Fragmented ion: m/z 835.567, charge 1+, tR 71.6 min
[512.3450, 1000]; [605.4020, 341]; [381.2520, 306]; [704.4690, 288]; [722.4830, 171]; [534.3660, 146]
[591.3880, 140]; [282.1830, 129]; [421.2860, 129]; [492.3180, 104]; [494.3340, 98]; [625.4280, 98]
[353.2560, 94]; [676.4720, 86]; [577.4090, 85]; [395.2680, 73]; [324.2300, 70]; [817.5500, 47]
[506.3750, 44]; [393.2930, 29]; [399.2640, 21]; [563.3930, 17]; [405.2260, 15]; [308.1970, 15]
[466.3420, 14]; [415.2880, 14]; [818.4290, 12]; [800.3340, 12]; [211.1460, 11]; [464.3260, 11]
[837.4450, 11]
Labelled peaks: 415.2880 = y4 | 512.3450 = y5 +P | 625.4280 = y6 +L | 722.4830 = y7 +P | 211.1460 = b2 +IP | 324.2300 = b3 +L | 421.2860 = b4 +P | 534.3660 = b5 +L | 605.4020 = b6 +A | 704.4690 = b7 +V | 393.2930 = a4 | 506.3750 = a5 | 577.4090 = a6 | 676.4720 = a7 | 817.5500 = precursor-H2O | 282.1830 = internal PLA | 308.1970 = internal PLP | 381.2520 = internal PLAV | 395.2680 = internal LPLA | 492.3180 = internal PLPLA | 591.3880 = internal PLPLAV
Interpretation: IPLPLAVL
How sure: 75%
Next best: IPIPLAVI (20%)
Neutral mass: 834.560 Da

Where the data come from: Organism: Homo sapiens. Conditions of this sample: material: pancreatic islets; clinical group: non-diabetic donor; treatment: none (untreated); extract: HLA class I-bound peptides (W6/32 immunoprecipitation). The peptides were analyzed without enzymatic digestion. Measured on timsTOF SCP.